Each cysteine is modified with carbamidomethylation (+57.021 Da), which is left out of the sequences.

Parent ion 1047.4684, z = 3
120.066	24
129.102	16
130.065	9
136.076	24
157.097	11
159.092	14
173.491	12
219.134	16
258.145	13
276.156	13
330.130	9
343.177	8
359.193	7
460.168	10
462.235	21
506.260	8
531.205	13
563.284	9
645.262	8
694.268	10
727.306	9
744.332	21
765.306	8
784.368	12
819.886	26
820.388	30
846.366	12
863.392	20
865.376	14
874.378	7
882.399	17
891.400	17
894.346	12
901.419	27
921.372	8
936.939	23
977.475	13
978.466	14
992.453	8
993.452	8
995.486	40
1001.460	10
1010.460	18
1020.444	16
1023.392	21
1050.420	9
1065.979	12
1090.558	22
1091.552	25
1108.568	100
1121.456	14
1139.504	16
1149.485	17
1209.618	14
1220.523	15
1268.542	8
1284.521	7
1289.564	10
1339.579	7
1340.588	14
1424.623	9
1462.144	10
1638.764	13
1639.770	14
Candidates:
1. SGTIFDNFLITNDEAYAEEFGNETWGVT (confidence 99%)
Calculated mass: 3139.3935 Da; Share of listed intensity explained: 58%; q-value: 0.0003; Protein match: Calreticulin (CALR, P27797); Location: 323-350; Protein's organism: Homo sapiens; Precursor neutral mass: 3139.383 Da; Peptide ends: one end was not made by the enzyme
Peak labels: b10 (1108.568) | b9 (995.486) | b10-17 (1091.552) | y1 (120.066) | immonium Y (136.076) | b10-18 (1090.558) | y4 (462.235) | y8 (863.392) | y9 (1010.460) | b8 (882.399) | y10 (1139.504) | internal GV-28 (129.102) | y2 (219.134) | b9-17 (978.466) | immonium W (159.092) | b8-17 (865.376) | b15 13C (1639.770) | b11 (1209.618) | y3 (276.156) | y3-18 (258.145) | b15 (1638.764) | b9-18 (977.475) | y8-17 (846.366) | internal GV (157.097) | internal TNDE (460.168) | internal AEE (330.130) | y5 (563.284) | y9-18 13C (993.452) | y11 (1268.542) | y9-18 (992.453) | b5 (506.260) | internal WGV (343.177) | y12 (1339.579) | b4 (359.193)

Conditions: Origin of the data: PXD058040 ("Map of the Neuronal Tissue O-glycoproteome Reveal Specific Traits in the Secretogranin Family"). Derived from Homo sapiens. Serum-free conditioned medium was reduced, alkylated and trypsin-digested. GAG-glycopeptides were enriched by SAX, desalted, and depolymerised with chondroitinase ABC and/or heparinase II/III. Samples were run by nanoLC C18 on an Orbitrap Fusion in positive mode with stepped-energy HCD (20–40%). Recorded for this sample: strain: SH-SY5Y; material: conditioned culture medium (secretome); genotype: wild type; medium: serum-free RPMI. Peptides were produced with trypsin as the protease. Instrument used: Orbitrap Fusion. Fragmentation used: HCD.